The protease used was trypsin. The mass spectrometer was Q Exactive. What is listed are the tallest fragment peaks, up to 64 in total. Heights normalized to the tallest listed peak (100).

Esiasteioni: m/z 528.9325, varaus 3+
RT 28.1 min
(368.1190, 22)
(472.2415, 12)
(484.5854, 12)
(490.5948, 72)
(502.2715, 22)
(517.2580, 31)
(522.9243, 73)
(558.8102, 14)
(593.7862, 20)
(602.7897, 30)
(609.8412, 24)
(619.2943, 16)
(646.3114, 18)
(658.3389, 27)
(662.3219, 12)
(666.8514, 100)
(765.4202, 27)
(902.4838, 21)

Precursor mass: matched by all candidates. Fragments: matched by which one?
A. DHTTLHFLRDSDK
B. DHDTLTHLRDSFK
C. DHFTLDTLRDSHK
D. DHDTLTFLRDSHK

Choose B, DHDTLTHLRDSFK. Matched b and y ions per candidate: 2 for A, 8 for B, 1 for C and 5 for D.

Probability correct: 0.99
Fragment matches: {"y11(2+)": 666.8514, "precursor-H2O(3+)": 522.9243, "b10(2+)": 602.7897, "y11-NH3(2+)": 658.3389, "y6": 765.4202, "y8(2+)": 502.2715, "b3": 368.1190, "y7": 902.4838, "b10-H2O(2+)": 593.7862, "b11(2+)": 646.3114, "y9(2+)": 558.8102}